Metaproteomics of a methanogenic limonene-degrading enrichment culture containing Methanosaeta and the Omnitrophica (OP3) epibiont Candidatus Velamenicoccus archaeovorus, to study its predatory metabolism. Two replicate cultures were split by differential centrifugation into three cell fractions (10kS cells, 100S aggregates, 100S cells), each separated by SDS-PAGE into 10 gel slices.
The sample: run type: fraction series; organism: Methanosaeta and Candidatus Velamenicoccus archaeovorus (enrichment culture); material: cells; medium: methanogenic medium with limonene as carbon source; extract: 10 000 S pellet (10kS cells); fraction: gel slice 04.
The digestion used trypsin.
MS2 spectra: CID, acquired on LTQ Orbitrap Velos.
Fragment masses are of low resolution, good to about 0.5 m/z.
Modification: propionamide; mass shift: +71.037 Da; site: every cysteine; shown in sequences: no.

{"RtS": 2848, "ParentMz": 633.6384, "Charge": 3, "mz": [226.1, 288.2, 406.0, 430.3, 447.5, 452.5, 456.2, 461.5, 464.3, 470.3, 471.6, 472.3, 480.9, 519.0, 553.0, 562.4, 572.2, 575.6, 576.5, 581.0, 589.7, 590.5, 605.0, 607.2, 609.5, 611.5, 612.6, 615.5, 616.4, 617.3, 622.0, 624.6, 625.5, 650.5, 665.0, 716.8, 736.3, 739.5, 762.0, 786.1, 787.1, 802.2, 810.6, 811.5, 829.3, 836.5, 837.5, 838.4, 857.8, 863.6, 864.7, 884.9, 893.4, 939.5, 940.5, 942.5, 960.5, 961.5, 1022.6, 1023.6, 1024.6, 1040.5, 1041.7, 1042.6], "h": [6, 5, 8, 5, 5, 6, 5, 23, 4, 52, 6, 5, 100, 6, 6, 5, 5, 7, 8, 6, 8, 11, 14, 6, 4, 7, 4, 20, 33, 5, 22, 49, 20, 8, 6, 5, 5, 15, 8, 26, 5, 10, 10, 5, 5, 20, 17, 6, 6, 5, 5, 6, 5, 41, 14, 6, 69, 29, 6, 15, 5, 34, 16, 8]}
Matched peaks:
- b8-H2O++, 461.5
- b8++, 470.3
- y8++, 480.9
- b9++, 519.0
- b10++, 562.4
- y10++, 581.0
- y5, 590.5
- y15+++, 605.0
- b5, 611.5
- b6, 739.5
- b13++, 762.0
- b7, 810.6
- b7 iso1, 811.5
- y7, 863.6
- b8, 939.5
- b8 iso1, 940.5
- y8, 960.5
- y8 iso1, 961.5
Leading candidate: SHWSLQAEPSWNVTEK
Chance of being right: 99%
Could also be: nothing close
Modifications: none | Molecular formula: C85H123N23O27 | Matched intensity: 47% | Neutral mass: 1897.893 Da | Order taken from the database: H2-L5, N12-V13, T14-K16